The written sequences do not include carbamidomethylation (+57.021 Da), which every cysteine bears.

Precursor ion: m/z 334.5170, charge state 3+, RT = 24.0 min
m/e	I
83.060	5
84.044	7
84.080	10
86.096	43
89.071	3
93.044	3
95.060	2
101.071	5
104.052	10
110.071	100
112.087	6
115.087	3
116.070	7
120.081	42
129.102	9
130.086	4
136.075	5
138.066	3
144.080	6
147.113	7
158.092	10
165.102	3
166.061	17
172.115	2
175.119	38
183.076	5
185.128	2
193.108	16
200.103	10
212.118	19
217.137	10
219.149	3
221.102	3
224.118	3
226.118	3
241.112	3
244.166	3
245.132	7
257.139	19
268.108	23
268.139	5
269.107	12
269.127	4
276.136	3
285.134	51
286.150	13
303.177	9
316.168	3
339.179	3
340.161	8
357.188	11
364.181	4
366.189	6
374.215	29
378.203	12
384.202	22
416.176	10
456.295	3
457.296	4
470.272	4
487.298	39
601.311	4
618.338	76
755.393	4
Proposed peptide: VFHMIAQR (99%)
Modifications: none
Theoretical neutral mass: 1000.5277 Da
Mass error: +1.5 ppm
Cleavages seen: 6 of 7
Source protein: RNA helicase (TGME49_256770, A0A125YSV6)
Measured neutral mass: 1000.529 Da
Order not shown by the fragments: V1-F2
Explained peaks: {"imm. Q-NH3": 84.044, "imm. L/I": 86.096, "imm. Q": 101.071, "imm. M": 104.052, "imm. H": 110.071, "imm. R-NH3": 112.087, "imm. F": 120.081, "y1-NH3": 158.092, "y1": 175.119, "internal-IA": 185.128, "internal-AQ": 200.103, "internal-MI-CO": 217.137, "a2": 219.149, "internal-HM-CO": 241.112, "internal-MI": 245.132, "internal-FH-CO": 257.139, "internal-HM": 269.107, "internal-FH": 285.134, "y2-NH3": 286.150, "y2": 303.177, "internal-MIA": 316.168, "y3-NH3": 357.188, "b3-H2O": 366.189, "y3": 374.215, "y6²⁺": 378.203, "b3": 384.202, "internal-FHM": 416.176, "y4-NH3": 470.272, "y4": 487.298, "y5-NH3": 601.311, "y5": 618.338, "y6": 755.393}

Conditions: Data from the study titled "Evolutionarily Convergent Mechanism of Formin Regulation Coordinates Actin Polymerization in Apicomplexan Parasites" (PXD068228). Organism: Toxoplasma gondii ME49. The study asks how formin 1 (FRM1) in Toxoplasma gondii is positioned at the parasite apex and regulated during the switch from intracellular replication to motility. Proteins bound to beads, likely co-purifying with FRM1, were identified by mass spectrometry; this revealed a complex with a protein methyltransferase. Experimental condition: strain: ME49; extract: in-gel tryptic digest. Enzyme: trypsin. Spectra were acquired on Orbitrap Eclipse.